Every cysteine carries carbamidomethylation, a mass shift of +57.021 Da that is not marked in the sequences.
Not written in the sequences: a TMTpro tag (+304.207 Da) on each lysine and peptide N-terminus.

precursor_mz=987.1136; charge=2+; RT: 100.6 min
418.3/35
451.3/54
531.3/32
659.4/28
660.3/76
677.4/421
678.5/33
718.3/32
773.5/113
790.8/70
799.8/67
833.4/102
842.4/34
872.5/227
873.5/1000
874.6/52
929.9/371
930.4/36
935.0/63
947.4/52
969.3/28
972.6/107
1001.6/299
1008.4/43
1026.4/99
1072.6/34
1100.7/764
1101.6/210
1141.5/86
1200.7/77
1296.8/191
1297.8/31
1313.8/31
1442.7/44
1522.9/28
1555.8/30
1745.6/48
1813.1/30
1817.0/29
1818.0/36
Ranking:
- LLELVEVPVPEK - high
PTMs: only the fixed ones
Chemical formula: C80[13C]14H159N15[15N]4O25
Monoisotopic mass: 1972.2106 Da
Precursor mass error: +1.1 ppm
Matched intensity: 75%
Bond coverage: 9 of 11
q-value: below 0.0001
Protein: Trigger factor (tig, A0A291Q7S0)
Taxon: Streptomyces formicae
Stretches of unproven order: P8-V9, P10-E11
Fragment annotation: 873.5 -> y5, 1100.7 -> b7, 677.4 -> y3, 1001.6 -> b6, 872.5 -> b5, 1101.6 -> y7, 1296.8 -> b9, 773.5 -> b4, 972.6 -> y6, 1200.7 -> y8, 451.3 -> y1, 874.6 -> y5 13C, 1442.7 -> y10, 418.3 -> b1, 1072.6 -> a7, 678.5 -> y3 13C, 531.3 -> b2, 1313.8 -> y9, 1297.8 -> b9 13C, 1555.8 -> y11, 659.4 -> y3-H2O, 1522.9 -> b11

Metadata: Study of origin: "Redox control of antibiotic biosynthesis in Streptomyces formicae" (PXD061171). Material from Streptomyces formicae was analysed. Recorded for this sample: material: whole-cell biomass; medium: SFM agar; time: 5 days growth. Digestion enzyme: trypsin. Data were collected with CID fragmentation on Orbitrap Eclipse. Fragment tolerance: 0.5 m/z.